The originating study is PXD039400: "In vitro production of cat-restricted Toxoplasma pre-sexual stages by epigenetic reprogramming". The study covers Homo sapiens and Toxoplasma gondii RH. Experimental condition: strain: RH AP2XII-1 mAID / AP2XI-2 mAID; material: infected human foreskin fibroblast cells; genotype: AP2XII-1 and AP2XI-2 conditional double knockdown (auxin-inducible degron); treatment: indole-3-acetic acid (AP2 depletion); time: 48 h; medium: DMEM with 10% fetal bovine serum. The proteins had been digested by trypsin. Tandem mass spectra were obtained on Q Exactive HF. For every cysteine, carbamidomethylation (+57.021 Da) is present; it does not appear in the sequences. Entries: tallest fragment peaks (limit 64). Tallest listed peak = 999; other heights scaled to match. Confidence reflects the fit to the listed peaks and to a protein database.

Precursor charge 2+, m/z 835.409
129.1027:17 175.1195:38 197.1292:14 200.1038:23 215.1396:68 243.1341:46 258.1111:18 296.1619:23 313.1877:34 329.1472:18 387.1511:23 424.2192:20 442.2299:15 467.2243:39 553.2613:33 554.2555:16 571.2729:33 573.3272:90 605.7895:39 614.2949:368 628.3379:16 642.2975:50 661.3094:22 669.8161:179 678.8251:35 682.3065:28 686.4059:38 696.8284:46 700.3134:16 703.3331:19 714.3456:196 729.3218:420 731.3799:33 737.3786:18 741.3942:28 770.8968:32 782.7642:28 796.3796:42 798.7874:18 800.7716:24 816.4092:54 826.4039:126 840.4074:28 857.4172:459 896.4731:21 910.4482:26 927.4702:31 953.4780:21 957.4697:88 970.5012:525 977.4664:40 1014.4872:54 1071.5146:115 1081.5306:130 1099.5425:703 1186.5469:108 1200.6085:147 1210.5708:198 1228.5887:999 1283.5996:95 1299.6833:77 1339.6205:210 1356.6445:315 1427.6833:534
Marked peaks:
m/z 1228.5887: y9
m/z 1099.5425: y8
m/z 1427.6833: y11
m/z 970.5012: y7
m/z 857.4172: y6
m/z 729.3218: y5
m/z 614.2949: y4
m/z 1356.6445: y10
m/z 1339.6205: y10-17
m/z 1210.5708: y9-18
m/z 714.3456: y11^2
m/z 669.8161: y10-18^2
m/z 1081.5306: y8-18
m/z 826.4039: precursor-18^2
m/z 215.1396: a2
m/z 243.1341: b2
m/z 796.3796: b7-17
m/z 467.2243: y3
m/z 605.7895: y9-18^2
m/z 175.1195: y1
m/z 678.8251: y10^2
m/z 313.1877: int(LAQ)
m/z 571.2729: b5
m/z 553.2613: b5-18
m/z 682.3065: b6-18
m/z 296.1619: b3-18
m/z 200.1038: int(AQ)
m/z 387.1511: int(QEE)
m/z 953.4780: y7-17
m/z 424.2192: b4-18
m/z 258.1111: int(QE)
m/z 329.1472: int(AQE)
m/z 700.3134: b6
m/z 442.2299: b4
Proposed peptide: ELAQEELKDFYER
Confidence: confident
Modified residues: none; Theoretical neutral mass: 1668.7995 Da; Bonds covered: 10 of 12; Protein's organism: Toxoplasma gondii; Neutral mass: 1668.803 Da